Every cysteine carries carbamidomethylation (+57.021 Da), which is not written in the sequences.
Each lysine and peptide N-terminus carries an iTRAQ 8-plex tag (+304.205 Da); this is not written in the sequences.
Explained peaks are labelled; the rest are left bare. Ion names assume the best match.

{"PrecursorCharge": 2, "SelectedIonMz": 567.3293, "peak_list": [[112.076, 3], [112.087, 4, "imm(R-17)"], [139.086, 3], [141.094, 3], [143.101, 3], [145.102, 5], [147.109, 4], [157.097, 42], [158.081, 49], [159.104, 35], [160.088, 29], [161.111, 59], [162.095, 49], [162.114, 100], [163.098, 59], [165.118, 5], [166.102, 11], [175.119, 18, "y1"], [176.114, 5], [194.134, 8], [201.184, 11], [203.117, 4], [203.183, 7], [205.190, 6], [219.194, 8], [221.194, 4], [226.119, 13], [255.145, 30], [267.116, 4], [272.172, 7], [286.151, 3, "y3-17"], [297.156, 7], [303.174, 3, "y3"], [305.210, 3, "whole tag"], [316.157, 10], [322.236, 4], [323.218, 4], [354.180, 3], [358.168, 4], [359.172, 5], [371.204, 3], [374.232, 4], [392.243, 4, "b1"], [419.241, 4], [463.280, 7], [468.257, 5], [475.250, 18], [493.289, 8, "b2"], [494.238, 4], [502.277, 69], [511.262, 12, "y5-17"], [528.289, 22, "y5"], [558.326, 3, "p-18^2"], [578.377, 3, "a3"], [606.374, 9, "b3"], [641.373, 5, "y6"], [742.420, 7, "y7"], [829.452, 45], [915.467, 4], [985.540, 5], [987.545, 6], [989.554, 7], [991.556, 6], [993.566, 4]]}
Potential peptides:
* STLPQAGR	probable, 90%
Chemical formula: C41[13C]7H84N15[15N]O15 | Calculated monoisotopic mass: 1132.6507 Da | Precursor error: -5.9 ppm | Explained intensity: 12% | Taxon: Phaeodactylum tricornutum | Order not fixed by the main ion series: P4-Q5, A6-G7

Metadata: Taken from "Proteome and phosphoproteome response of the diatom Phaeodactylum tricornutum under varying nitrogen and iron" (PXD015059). Organism of origin: Phaeodactylum tricornutum. Experimental condition: material: cells. Proteins were proteolysed with trypsin. What were the spectra measured on? LTQ Orbitrap Velos.